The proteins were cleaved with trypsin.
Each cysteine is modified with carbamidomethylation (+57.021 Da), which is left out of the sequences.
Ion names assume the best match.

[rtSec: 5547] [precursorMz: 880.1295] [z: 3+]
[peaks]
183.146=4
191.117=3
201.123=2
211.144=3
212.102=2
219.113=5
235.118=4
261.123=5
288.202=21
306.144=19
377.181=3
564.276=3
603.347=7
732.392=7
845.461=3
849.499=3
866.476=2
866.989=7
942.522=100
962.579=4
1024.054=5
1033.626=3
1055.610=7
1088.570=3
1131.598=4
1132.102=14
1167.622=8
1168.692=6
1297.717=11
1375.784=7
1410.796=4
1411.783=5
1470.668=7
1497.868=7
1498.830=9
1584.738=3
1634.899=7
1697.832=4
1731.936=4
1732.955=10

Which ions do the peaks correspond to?
| m/z | ion |
|---|---|
| 288.202 | y2 +LR |
| 603.347 | y5 +LSD |
| 732.392 | y6 +E |
| 845.461 | y7 +L |
| 942.522 | y8 +P |
| 1055.610 | y9 +L |
| 1168.692 | y10 +I |
| 1297.717 | y11 +E |
| 1410.796 | y12 +L |
| 1497.868 | y13 +S |
| 1634.899 | y14 +H |
| 1731.936 | y15 +P |
| 866.476 | y15++ |
| 1131.598 | y20++ |
| 306.144 | b3 +SAF |
| 377.181 | b4 +A |
| 1470.668 | b14 |
| 191.117 | internal-AF-CO |
| 201.123 | internal-SL |
| 211.144 | internal-LP |
| 212.102 | internal-NP |
| 219.113 | internal-AF |
| 235.118 | internal-PH |
| 564.276 | internal-PHSLE |

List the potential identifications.
SAFASESLNPHSLEILPLELSDLR
Probability correct: 0.99

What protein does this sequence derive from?
Uncharacterized protein (SMACR_03255, A0A8S9A0D6), residues 51 to 74.